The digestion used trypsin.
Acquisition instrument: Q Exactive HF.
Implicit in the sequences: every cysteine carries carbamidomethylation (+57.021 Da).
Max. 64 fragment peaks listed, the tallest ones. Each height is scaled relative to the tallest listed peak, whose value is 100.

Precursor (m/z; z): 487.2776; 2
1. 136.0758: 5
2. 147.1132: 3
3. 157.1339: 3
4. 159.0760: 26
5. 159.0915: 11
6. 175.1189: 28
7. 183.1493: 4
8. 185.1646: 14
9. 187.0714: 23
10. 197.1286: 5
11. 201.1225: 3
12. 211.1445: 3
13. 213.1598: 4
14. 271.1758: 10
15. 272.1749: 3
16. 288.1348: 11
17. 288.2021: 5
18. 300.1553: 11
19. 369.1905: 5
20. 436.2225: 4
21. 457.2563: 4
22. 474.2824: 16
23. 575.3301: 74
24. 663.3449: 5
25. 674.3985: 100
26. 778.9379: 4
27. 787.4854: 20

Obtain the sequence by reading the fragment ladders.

Precursor (2+) at m/z 487.2776: neutral mass 972.541 Da.

y-ion ladder, read starting at the C-terminus, from H2O plus a proton (19.018):
y1 175.1189: +156.1011 = R
y2 288.2021: +113.0832 = L/I
y3 474.2824: +186.0803 = W
y4 575.3301: +101.0477 = T
y5 674.3985: +99.0684 = V
y6 787.4854: +113.0869 = L/I
Last y ion to MH+: 186.06 = a gap, perhaps W, or A + D, or E + G

The b series goes from the N-terminus, and its starting value is a proton (1.007):
b ion 187.0714: +186.0641 = a gap, perhaps W, or A + D, or E + G
b ion 300.1553: +113.0839 = L/I

That gives <gap 186.0641>LVTWLR; these steps do not settle the rest. Read L as L or I.

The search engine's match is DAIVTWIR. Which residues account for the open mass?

The gap of 186.0641 is DA, calculated 186.064.
The whole peptide comes to 972.539 Da, against 972.541 measured.

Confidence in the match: 99%
Assignments: {"159.08": "a2", "159.09": "immonium W", "175.12": "y1", "185.16": "int(IV-CO)", "187.07": "b2", "201.12": "int(VT)", "213.16": "int(IV)", "271.18": "y2-NH3", "288.13": "int(TW)", "288.20": "y2", "300.16": "b3", "457.26": "y3-NH3", "474.28": "y3", "575.33": "y4", "674.40": "y5", "787.49": "y6"}